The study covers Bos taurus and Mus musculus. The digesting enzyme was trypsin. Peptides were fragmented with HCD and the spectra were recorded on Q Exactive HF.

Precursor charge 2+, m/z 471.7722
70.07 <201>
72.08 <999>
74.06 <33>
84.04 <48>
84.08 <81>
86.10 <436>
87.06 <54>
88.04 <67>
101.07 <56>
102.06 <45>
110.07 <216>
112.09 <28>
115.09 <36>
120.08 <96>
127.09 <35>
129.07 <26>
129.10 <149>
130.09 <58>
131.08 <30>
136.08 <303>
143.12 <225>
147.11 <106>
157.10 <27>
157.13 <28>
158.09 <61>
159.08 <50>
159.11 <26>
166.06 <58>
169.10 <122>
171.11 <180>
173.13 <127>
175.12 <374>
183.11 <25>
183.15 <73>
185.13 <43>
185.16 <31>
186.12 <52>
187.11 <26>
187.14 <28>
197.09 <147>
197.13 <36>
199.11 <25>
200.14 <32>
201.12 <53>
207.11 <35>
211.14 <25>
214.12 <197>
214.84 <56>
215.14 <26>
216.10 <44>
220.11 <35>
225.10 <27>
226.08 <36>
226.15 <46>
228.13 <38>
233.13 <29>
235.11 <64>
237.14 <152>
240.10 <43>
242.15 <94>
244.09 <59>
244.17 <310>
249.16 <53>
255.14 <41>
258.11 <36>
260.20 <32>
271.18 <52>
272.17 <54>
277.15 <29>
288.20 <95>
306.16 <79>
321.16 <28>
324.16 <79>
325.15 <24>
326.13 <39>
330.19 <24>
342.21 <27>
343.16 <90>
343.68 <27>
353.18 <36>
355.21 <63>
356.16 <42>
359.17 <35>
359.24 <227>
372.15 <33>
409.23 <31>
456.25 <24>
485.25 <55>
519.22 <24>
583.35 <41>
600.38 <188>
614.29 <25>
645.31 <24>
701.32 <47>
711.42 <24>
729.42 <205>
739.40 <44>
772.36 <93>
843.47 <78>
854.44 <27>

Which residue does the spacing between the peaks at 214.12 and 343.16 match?
Taking the difference yields 129.04, in agreement with glutamate (E), residue mass 129.04.

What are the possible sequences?
VNEQLALR, probability 99%

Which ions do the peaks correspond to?
imm V = 72.08; imm E-H2O = 84.04; imm L/I = 86.10; imm N = 87.06; imm Q = 101.07; imm E = 102.06; imm R-NH3 = 112.09; y1-NH3 = 158.09; y1 = 175.12; a2 = 186.12; b2-NH3 = 197.09; b2 = 214.12; y2-NH3 = 271.18; y2 = 288.20; b3-H2O = 325.15; b3-NH3 = 326.13; y3-NH3 = 342.21; b3 = 343.16; y3 = 359.24; NEQ internal = 372.15; y5-NH3 = 583.35; y5 = 600.38; y6-H2O = 711.42; y6 = 729.42; y7 = 843.47

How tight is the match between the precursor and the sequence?
The expected m/z is 471.7720, making the error +0.4 ppm.

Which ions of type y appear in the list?
y1, y2, y3, y5, y6 and y7.